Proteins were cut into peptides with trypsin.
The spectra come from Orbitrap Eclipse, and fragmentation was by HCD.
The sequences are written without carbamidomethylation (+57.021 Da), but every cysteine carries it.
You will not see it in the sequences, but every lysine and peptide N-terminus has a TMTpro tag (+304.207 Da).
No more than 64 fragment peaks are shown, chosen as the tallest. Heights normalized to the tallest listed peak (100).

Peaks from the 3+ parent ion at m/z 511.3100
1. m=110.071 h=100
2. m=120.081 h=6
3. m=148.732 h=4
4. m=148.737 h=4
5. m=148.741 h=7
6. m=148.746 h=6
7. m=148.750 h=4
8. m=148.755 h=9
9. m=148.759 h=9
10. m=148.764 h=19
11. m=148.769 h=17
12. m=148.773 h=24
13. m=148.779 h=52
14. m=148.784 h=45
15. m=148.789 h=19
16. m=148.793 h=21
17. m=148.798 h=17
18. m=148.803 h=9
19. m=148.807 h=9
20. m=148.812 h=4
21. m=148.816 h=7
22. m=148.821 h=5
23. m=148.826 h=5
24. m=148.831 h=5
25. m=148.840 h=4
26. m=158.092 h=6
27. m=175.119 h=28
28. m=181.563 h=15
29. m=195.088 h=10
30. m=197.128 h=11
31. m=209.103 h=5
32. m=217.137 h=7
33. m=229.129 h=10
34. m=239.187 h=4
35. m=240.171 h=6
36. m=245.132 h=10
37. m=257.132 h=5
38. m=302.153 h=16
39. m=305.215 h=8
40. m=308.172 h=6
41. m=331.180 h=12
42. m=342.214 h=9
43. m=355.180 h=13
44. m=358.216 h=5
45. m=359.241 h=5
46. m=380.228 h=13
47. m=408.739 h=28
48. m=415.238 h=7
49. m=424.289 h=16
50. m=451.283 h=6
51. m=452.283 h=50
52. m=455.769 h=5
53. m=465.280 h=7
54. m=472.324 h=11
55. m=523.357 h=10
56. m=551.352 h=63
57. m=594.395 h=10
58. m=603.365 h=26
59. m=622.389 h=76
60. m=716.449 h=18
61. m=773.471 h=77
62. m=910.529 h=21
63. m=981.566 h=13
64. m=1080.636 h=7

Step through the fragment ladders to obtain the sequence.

The neutral mass of the precursor (m/z 511.3100, 3+) is 1530.908 Da.

y ions read from the C-terminal end; the starting point is water plus a proton (19.018):
y1 175.119: +156.101 = R
y3 359.241: +184.122 = a gap consistent with A + L/I
y4 472.324: +113.083 = L/I
y5 603.365: +131.041 = M
y6 716.449: +113.084 = L/I
y7 773.471: +57.022 = G
y8 910.529: +137.058 = H
y9 981.566: +71.037 = A
y10 1080.636: +99.070 = V
From the last y ion to the whole peptide (MH+): 451.28 = F with the terminal +304.21

Reading the b ions from the N-terminus, with a proton (1.007) as the start:
b1 452.283: +451.276 = F with the terminal +304.21
b2 551.352: +99.069 = V
b3 622.389: +71.037 = A

Reading, N- to C-terminus: FVAHGLML[184.122 Da]R (unresolved stretches are given as masses). L is written for L/I.

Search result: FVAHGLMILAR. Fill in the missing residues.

The gap of 184.122 is LA, calculated 184.121.
The whole peptide comes to 1530.903 Da, against 1530.908 measured.

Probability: 99%
Annotation:
110.071 → immonium H
120.081 → immonium F
158.092 → y1-NH3
175.119 → y1
195.088 → internal HG
209.103 → internal AH
217.137 → internal LM-CO
229.129 → y2-NH3
245.132 → internal LM
302.153 → internal GLM
305.215 → cleaved tag
308.172 → internal VAH
342.214 → y3-NH3
358.216 → internal LMI
359.241 → y3
380.228 → b4++
408.739 → b5++
415.238 → internal GLMI
424.289 → a1
452.283 → b1
455.769 → y8++
465.280 → b6++
472.324 → y4
523.357 → a2
551.352 → b2
594.395 → a3
603.365 → y5
622.389 → b3
716.449 → y6
773.471 → y7
910.529 → y8
981.566 → y9
1080.636 → y10